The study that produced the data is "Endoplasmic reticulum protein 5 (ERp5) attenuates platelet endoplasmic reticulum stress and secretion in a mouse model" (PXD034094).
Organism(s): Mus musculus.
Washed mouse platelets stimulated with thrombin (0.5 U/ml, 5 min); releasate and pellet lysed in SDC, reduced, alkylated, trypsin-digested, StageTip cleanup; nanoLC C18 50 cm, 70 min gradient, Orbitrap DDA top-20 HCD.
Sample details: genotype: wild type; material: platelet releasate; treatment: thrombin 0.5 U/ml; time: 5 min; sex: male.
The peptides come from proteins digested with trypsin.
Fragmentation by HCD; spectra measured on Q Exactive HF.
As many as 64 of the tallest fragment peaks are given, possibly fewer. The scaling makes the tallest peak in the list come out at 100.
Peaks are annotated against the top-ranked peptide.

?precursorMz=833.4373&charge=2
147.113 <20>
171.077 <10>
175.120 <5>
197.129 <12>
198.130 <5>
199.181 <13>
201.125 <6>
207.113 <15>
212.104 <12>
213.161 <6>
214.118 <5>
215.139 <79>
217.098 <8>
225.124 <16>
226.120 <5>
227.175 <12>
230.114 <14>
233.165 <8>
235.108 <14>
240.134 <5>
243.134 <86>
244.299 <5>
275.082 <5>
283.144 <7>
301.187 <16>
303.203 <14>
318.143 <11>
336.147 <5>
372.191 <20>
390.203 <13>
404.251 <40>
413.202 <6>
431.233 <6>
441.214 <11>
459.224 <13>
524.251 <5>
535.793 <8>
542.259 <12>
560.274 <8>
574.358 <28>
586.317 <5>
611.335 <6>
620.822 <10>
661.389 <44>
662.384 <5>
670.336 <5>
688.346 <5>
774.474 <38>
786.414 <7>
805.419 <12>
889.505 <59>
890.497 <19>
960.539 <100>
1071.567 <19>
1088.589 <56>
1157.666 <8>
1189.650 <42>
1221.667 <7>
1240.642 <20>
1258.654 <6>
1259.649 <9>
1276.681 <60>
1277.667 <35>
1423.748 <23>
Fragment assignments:
ion	m/z
y1	147.113
int(LS)	201.125
int(FS-CO)	207.113
int(TQ-H2O)	212.104
a2	215.139
int(FS-H2O)	217.098
b2-H2O	225.124
int(TQ)	230.114
int(FS)	235.108
b2	243.134
y3	303.203
b3-H2O	372.191
b3	390.203
y4	404.251
b4-H2O	459.224
y11-H2O 2+	535.793
b5-H2O	560.274
y6	574.358
y12-H2O 2+	586.317
y7	661.389
y8	774.474
y9	889.505
y10	960.539
y11-NH3	1071.567
y11	1088.589
y12	1189.650
y13-H2O	1258.654
y13-NH3	1259.649
y13	1276.681
y14	1423.748
Assignment: ELFSTQADLSGITGVK, 0.99
PTMs: none; Molecular formula: C73H120N18O26; Monoisotopic mass: 1664.8621 Da; Error: -1.2 ppm; Share of listed intensity explained: 74%; Cleavages seen: 12 of 15; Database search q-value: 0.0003; Protein's organism: Mus musculus; Measured neutral mass: 1664.860 Da